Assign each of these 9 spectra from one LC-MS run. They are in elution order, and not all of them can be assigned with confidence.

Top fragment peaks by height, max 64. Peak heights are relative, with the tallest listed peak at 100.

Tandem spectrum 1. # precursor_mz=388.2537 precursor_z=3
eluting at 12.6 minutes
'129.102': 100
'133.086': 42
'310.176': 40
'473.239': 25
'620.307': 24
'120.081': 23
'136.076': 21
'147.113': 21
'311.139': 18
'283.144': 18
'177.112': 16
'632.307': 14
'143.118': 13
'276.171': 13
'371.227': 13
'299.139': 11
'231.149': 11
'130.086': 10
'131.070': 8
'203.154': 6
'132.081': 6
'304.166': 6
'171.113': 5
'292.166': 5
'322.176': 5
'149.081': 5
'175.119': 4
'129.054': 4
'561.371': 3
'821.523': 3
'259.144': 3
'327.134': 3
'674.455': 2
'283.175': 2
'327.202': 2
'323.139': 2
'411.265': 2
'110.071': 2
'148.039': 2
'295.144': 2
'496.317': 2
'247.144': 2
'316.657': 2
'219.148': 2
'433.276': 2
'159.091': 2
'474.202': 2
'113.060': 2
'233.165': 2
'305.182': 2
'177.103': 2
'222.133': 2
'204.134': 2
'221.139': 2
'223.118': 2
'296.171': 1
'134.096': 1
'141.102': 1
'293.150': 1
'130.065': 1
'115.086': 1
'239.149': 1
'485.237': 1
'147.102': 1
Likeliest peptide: AVAVFLKKTGK via the M+1 peak
Confidence: 90%
Close rivals: none
Explained peaks: F immonium at 120.08, y1-18 at 129.10, y1-17 at 130.09, a2 at 143.12, y1 at 147.11, b2 at 171.11, y2 at 204.13, y3 at 305.18, y7(2+) at 411.27, y4 at 433.28, y9(2+) at 496.32, y5 at 561.37, y6 at 674.46, y7 at 821.52

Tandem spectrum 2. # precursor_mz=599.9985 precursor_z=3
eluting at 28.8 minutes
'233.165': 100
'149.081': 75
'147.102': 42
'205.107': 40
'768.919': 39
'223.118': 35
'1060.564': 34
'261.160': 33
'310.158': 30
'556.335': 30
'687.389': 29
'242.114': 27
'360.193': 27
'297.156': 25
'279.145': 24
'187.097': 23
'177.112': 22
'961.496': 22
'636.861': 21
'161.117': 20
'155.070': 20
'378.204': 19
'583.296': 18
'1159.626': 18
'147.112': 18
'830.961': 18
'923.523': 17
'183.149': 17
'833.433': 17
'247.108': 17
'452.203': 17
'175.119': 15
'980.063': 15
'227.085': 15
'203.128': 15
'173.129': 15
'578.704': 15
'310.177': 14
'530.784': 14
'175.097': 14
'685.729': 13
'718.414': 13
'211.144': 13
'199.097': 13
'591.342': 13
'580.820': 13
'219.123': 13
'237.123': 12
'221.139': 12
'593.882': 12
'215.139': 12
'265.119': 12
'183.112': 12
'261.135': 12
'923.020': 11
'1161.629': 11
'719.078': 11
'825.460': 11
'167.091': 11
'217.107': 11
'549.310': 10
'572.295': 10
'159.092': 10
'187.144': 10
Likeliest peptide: FLYTLVVQDKEKADK via the M+1 peak
Confidence: 99%
Close rivals: none
Explained peaks: y1 at 147.11, y3(2+) at 167.09, a2 at 233.17, b2 at 261.16, int LYT-18 at 360.19, int LYT at 378.20, y9(2+) at 530.78, y5-18 at 572.30, y11(2+) at 636.86, y12(2+) at 687.39, y6 at 718.41, y13(2+) at 768.92, y14(2+) at 825.46, y7 at 833.43, y8 at 961.50, y9 at 1060.56, y10 at 1159.63

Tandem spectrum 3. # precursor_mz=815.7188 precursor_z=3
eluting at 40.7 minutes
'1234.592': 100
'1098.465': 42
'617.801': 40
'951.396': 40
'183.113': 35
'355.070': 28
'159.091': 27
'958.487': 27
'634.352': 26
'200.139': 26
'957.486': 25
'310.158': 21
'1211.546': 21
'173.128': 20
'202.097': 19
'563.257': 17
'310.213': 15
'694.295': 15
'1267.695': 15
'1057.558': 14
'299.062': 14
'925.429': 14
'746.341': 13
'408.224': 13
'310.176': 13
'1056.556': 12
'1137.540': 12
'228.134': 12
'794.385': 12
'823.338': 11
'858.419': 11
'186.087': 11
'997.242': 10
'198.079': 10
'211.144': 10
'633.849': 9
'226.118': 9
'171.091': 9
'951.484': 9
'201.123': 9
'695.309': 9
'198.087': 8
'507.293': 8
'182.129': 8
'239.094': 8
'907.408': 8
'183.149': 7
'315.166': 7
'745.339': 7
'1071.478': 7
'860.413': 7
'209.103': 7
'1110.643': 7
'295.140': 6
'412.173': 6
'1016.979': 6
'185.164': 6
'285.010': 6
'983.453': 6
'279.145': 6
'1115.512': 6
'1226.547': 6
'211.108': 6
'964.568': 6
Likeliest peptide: HAPQEMEQFLPGEGK(bio)VMYK
Confidence: 85%
Close rivals: none of these [15%]
Explained peaks: b2 at 209.10, y2 at 310.18, b7(2+) at 412.17, b5 at 563.26, y9(2+) at 617.80, b6 at 694.30, int PGEGK(bio)V at 794.39, b7 at 823.34, b8 at 951.40, y6 at 951.48, b9 at 1098.47, y8 at 1137.54, b10 at 1211.55, y9 at 1234.59

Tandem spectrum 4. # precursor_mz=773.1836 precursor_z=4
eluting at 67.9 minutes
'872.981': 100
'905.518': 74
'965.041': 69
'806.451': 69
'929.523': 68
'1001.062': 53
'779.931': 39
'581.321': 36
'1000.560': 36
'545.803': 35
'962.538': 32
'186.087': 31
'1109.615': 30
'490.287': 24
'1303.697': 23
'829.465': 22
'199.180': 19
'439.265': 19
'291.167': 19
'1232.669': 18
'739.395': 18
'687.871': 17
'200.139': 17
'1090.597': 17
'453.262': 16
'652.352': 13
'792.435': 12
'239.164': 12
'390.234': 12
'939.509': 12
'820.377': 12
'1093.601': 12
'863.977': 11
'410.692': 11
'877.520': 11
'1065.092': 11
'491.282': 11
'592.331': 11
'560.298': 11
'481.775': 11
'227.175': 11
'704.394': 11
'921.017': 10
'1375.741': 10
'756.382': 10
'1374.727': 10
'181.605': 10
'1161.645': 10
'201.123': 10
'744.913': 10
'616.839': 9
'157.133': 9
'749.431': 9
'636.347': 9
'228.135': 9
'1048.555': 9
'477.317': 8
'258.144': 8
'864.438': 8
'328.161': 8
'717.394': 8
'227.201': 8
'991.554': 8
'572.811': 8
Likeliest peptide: ILIHAGSGGVGQAAISVALAH(cam)GLTVFTTVGSK
Confidence: 75%
Close rivals: none of these [25%]
Explained peaks: int GQ at 186.09, a2 at 199.18, int IS at 201.12, b2 at 227.18, b4(2+) at 239.16, int SVA at 258.14, y3 at 291.17, int GQAA at 328.16, y4 at 390.23, b10(2+) at 453.26, b4 at 477.32, b11(2+) at 481.78, y5 at 491.28, b12(2+) at 545.80, b13-17(2+) at 572.81, b13(2+) at 581.32, y6 at 592.33, b14(2+) at 616.84, y12(2+) at 652.35, y13(2+) at 687.87, y7 at 739.40, y31(4+) at 744.91, b8 at 749.43, y15(2+) at 779.93, b9 at 806.45, y16(2+) at 829.47, y17-18(2+) at 863.98, y17(2+) at 872.98, a10 at 877.52, b10 at 905.52, y18-17(2+) at 921.02, y18(2+) at 929.52, y9 at 939.51, b11 at 962.54, y19(2+) at 965.04, y20-18(2+) at 991.55, y20(2+) at 1000.56, y20(2+) M+1 at 1001.06, b12 at 1090.60, y11 at 1109.62, b13 at 1161.65, b14 at 1232.67, y12 at 1303.70, y13 at 1374.73, y29(2+) at 1375.74

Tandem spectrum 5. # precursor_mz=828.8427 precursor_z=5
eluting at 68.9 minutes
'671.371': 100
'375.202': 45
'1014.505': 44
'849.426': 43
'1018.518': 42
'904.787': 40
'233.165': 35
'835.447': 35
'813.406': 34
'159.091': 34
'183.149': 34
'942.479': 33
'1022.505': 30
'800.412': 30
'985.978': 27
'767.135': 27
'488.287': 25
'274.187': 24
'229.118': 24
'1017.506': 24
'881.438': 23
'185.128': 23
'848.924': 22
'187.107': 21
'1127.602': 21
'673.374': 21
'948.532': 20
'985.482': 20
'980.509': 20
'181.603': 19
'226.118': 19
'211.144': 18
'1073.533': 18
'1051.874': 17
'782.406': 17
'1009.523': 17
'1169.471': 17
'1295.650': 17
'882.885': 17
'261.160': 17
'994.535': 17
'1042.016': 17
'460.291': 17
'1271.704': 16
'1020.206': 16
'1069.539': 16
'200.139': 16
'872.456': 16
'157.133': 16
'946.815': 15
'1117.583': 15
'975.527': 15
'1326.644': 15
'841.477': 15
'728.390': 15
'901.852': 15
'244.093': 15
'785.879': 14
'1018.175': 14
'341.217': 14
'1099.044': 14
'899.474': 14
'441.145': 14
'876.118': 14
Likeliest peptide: LAPITGVTAYTVNPGITRTTLVHTFNSWLDVEPQVAEK via the M+1 peak
Confidence: 60%
Close rivals: none of these [40%]
Explained peaks: a2 at 157.13, W immonium at 159.09, b2 at 185.13, y6 at 671.37, y7-18 at 782.41, y7 at 800.41, y8 at 899.47, y9 at 1014.51, y11-18 at 1295.65

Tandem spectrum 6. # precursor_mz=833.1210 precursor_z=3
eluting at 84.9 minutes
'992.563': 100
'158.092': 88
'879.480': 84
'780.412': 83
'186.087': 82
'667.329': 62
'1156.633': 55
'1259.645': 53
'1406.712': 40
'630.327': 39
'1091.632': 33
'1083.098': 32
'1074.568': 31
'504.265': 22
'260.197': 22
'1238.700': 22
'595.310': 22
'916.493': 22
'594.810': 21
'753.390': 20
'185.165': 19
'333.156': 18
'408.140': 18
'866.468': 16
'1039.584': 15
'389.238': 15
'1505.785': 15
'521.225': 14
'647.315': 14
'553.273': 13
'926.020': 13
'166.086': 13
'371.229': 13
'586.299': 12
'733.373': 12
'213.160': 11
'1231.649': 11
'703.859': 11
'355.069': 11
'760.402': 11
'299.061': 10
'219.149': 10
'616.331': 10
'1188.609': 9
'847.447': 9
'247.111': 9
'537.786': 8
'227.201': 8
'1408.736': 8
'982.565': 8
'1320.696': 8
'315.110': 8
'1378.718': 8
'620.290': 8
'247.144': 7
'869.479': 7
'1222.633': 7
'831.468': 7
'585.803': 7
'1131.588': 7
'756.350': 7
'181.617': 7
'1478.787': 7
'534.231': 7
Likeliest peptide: (cam)-GAFSNILRGTGGAFVLVLYDEIK
Confidence: 55%
Close rivals: none of these [45%]
Explained peaks: a2 at 158.09, int VL-28 at 185.17, b2 at 186.09, int VL at 213.16, int FV-28 at 219.15, int FV at 247.14, y2 at 260.20, b3 at 333.16, y3-18 at 371.23, y3 at 389.24, int YDE at 408.14, y4 at 504.27, int LYDE at 521.23, b5 at 534.23, b10(2+) at 537.79, b12-18(2+) at 585.80, b12-17(2+) at 586.30, b12(2+) at 594.81, b12(2+) M+1 at 595.31, b13(2+) at 630.33, b6 at 647.32, y5 at 667.33, b14(2+) at 703.86, b15(2+) at 753.39, b7 at 760.40, y6 at 780.41, y16(2+) at 869.48, y7 at 879.48, b8 at 916.49, y17(2+) at 926.02, y18(2+) at 982.57, y8 at 992.56, y19(2+) at 1039.58, b10 at 1074.57, y20(2+) at 1083.10, y9 at 1091.63, b11 at 1131.59, y21(2+) at 1156.63, b12 at 1188.61, a13 at 1231.65, y10 at 1238.70, b13 at 1259.65, a14 at 1378.72, b14 at 1406.71, b15 at 1505.79

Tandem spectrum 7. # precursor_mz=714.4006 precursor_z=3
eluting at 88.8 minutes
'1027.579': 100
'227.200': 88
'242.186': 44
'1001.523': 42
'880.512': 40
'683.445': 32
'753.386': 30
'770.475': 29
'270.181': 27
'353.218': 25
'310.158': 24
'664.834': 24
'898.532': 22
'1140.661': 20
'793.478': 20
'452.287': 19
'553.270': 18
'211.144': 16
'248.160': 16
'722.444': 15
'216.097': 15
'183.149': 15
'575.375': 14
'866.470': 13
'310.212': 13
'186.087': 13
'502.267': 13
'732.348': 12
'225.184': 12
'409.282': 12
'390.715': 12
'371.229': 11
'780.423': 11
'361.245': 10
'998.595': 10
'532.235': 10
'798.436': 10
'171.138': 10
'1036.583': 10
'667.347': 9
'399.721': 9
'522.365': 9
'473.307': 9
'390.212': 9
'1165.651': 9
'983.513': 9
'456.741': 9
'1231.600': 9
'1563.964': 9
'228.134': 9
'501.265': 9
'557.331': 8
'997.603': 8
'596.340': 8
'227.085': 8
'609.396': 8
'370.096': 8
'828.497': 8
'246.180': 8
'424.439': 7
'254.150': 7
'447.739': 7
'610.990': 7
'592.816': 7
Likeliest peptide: (cam)-IVTVSGTTNAIFSAFTLITK
Confidence: 70%
Close rivals: none of these [30%]
Explained peaks: int NA at 186.09, int TN at 216.10, a2 at 242.19, y2 at 248.16, b2 at 270.18, b3-18 at 353.22, y3 at 361.25, b3 at 371.23, b4-18 at 452.29, b5 at 557.33, y5 at 575.38, b6-18 at 596.34, y6 at 722.44, y7 at 793.48, b8-18 at 798.44, y8 at 880.51, b10-18 at 983.51, b10 at 1001.52, y9 at 1027.58, y10 at 1140.66

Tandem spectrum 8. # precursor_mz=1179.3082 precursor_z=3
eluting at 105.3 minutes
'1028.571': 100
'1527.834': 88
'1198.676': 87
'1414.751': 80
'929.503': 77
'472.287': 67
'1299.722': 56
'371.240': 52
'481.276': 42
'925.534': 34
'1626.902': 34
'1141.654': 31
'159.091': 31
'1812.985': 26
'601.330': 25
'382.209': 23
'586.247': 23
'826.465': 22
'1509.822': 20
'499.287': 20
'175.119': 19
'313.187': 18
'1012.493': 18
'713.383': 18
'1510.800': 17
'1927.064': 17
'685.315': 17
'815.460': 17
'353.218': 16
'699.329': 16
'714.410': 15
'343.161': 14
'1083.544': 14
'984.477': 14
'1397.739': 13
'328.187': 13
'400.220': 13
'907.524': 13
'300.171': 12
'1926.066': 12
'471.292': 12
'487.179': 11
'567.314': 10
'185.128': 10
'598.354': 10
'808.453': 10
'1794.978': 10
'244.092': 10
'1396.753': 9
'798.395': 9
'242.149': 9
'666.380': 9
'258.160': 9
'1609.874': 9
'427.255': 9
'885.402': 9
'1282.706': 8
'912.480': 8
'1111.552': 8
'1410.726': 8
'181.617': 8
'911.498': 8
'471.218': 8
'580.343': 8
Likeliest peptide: ALQSVVDLVVDQNEVLWVLDTGIVNTLETPVR via the M+1 peak
Confidence: 98%
Close rivals: none
Explained peaks: W immonium at 159.09, y1 at 175.12, b2 at 185.13, int LQ at 242.15, int DQ at 244.09, int LW at 300.17, b3 at 313.19, int VDL at 328.19, int VDQ at 343.16, y3 at 371.24, b4-18 at 382.21, b4 at 400.22, int VVDL at 427.26, int QNEV at 471.22, a5 at 471.29, y4 at 472.29, b5-18 at 481.28, int DQNE at 487.18, b5 at 499.29, b6-18 at 580.34, b6 at 598.35, y5 at 601.33, b7 at 713.38, y6 at 714.41, b8-18 at 808.45, y7 at 815.46, b8 at 826.47, b9-18 at 907.52, y8-18 at 911.50, y8-17 at 912.48, b9 at 925.53, y8 at 929.50, y9 at 1028.57, y10 at 1141.65, y11 at 1198.68, y12-17 at 1282.71, y12 at 1299.72, y13 at 1414.75, y14-18 at 1509.82, y14 at 1527.83, y15 at 1626.90, y16-18 at 1794.98, y16 at 1812.99, y17 at 1926.07, y17 M+1 at 1927.06

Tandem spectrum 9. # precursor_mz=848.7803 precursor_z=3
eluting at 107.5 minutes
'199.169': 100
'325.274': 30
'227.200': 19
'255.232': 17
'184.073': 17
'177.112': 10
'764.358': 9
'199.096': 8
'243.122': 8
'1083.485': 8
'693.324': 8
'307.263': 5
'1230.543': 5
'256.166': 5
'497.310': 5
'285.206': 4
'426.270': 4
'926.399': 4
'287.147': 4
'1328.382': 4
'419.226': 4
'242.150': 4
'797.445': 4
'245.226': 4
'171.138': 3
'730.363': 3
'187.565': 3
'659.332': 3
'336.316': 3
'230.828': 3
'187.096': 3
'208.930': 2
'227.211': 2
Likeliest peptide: AALIGALAIGTTFLFSTMAGC(cam)LTDK via the M+1 peak
Confidence: 90%
Close rivals: none
Explained peaks: b3 at 256.17, b5 at 426.27, b6 at 497.31, y6 at 693.32, y7 at 764.36, y10 at 1083.49, y11 at 1230.54

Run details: The sample derives from Drosophila melanogaster. Sample details: material: ovary; extract: streptavidin-enriched biotinylated peptides. Proteins were subjected to digestion with trypsin. The instrument in this experiment was Orbitrap Eclipse; ions were fragmented by HCD.